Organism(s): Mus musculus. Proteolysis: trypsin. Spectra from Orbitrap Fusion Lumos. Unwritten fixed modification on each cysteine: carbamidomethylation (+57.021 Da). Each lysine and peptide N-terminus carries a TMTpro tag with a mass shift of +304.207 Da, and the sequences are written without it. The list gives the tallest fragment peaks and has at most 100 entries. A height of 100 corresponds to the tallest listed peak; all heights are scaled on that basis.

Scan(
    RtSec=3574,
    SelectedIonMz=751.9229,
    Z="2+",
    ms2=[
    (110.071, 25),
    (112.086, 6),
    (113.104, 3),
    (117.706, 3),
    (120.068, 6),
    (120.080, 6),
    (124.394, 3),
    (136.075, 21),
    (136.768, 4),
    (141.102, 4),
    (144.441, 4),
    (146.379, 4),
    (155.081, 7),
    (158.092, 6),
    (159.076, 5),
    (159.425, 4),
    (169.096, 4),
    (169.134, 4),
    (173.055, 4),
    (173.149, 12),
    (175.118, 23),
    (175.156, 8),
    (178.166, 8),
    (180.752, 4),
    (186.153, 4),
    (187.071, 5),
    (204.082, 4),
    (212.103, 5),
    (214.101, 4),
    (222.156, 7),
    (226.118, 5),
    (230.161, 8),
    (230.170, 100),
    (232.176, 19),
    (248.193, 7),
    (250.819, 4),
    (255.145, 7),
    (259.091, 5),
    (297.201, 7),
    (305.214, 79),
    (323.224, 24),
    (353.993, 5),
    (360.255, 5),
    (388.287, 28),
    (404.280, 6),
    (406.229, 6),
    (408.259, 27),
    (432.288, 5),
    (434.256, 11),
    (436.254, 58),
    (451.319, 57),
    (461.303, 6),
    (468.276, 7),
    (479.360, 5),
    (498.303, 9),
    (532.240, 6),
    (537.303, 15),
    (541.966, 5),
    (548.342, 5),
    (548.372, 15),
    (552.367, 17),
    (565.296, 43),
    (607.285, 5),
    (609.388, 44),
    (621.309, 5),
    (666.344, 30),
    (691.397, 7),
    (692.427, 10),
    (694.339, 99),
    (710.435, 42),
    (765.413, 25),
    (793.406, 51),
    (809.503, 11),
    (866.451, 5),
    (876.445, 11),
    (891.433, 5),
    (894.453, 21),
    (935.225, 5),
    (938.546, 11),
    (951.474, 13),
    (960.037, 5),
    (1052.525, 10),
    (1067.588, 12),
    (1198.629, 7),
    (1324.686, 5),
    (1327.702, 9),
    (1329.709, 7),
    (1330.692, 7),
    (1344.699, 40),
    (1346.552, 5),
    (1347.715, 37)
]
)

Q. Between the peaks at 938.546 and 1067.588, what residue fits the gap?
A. The gap amounts to 129.042; the matching residue is glutamate (E) at residue mass 129.043.

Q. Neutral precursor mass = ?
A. 1501.831 Da, the result of (m/z minus 1.00728) times 2.

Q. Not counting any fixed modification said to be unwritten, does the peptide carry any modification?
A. Nope.

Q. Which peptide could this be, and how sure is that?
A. MEEVTGTK (confidence 0.99)

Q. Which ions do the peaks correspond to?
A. 694.339 b3 | 305.214 intact tag | 436.254 b1 | 451.319 y1 | 793.406 b4 | 609.388 y3 | 565.296 b2 | 710.435 y4 | 666.344 a3 | 408.259 a1 | 765.413 a4 | 894.453 b5 | 552.367 y2 | 537.303 a2 | 951.474 b6 | 1067.588 y7 | 809.503 y5 | 938.546 y6 | 876.445 b5-H2O | 692.427 y4-H2O | 1052.525 b7 | 159.076 int. TG | 259.091 int. EE

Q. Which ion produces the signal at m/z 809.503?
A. Peak m/z 809.503 -> y5: the last 5 residues (VTGTK), charge 1+.

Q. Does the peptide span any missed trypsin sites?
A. Zero.

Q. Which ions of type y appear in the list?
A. y1, y2, y3, y4, y5, y6 and y7.

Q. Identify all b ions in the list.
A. b1, b2, b3, b4, b5, b6 and b7.